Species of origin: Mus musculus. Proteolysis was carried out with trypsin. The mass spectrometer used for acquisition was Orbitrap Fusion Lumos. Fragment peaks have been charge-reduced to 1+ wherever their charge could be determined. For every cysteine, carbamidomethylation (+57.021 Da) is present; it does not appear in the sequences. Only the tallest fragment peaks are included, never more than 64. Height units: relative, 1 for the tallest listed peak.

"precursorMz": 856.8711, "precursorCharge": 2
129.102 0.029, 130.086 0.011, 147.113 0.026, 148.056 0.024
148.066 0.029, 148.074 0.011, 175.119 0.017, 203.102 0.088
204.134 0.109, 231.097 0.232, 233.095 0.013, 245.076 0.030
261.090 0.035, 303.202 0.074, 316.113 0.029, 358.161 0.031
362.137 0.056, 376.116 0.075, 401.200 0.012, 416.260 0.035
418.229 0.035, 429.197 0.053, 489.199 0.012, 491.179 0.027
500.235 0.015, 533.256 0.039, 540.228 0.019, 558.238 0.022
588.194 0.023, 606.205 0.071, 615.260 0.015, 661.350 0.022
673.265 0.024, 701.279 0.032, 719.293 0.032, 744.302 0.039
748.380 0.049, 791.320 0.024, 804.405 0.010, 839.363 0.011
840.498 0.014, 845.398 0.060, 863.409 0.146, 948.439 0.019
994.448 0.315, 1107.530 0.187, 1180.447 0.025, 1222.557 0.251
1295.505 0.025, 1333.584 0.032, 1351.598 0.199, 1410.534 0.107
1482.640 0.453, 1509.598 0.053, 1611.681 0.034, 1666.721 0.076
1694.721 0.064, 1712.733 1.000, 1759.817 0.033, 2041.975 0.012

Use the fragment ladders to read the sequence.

In neutral form, the 2+ precursor at m/z 856.8711 has a mass of 1711.728 Da.

y series read C-terminus first; origin at water plus a proton (19.018):
y1 147.113: +128.095 = K
y2 204.134: +57.021 = G
y3 303.202: +99.068 = V
y4 418.229: +115.027 = D
y5 533.256: +115.027 = D
y6 661.350: +128.094 = K
y7 748.380: +87.030 = S
y8 863.409: +115.029 = possibly D
y9 994.448: +131.039 = M
y10 1107.530: +113.082 = L/I
y11 1222.557: +115.027 = D
y12 1351.598: +129.041 = E
y13 1482.640: +131.042 = M
y14 1611.681: +129.041 = E
Spacing between the final y ion and MH+: 101.05 = T

b ions in order from the N-terminus, measured from a proton (1.007):
b2 231.097: +230.090 = possibly E + T, or M + V (order not shown)
b3 362.137: +131.040 = M
b4 491.179: +129.042 = E
b5 606.205: +115.026 = D
b6 719.293: +113.088 = L/I
b(n) 1295.505: +576.212 = residues left unassigned
b(n) 1410.534: +115.029 = D
b(n) 1509.598: +99.064 = V
Delta (MH+ - H2O - last b): 185.13 = possibly G + K (order not shown)

These steps get as far as TEMEDLM(115.029 Da)SKDDVGK, leaving the gaps open. Mass does not tell L from I, so L stands for either.

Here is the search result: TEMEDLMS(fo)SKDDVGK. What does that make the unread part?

S(fo) weighs 115.027, for the gap of 115.029.
The whole peptide comes to 1711.728 Da, against 1711.728 measured.

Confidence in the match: probable
Peak labels: 129.102 is y1-H2O, 130.086 is y1-NH3, 147.113 is y1, 203.102 is a2, 204.134 is y2, 231.097 is b2, 233.095 is int(EM-CO), 245.076 is int(ED), 261.090 is int(EM), 303.202 is y3, 358.161 is int(EDL), 362.137 is b3, 376.116 is int(MED), 401.200 is y4-NH3, 418.229 is y4, 489.199 is int(MEDL), 491.179 is b4, 533.256 is y5, 588.194 is b5-H2O, 606.205 is b5, 661.350 is y6, 701.279 is b6-H2O, 719.293 is b6, 748.380 is y7, 845.398 is y8-H2O, 863.409 is y8, 994.448 is y9, 1107.530 is y10, 1222.557 is y11, 1295.505 is b11, 1333.584 is y12-H2O, 1351.598 is y12, 1410.534 is b12, 1482.640 is y13, 1509.598 is b13, 1611.681 is y14, 1712.733 is prec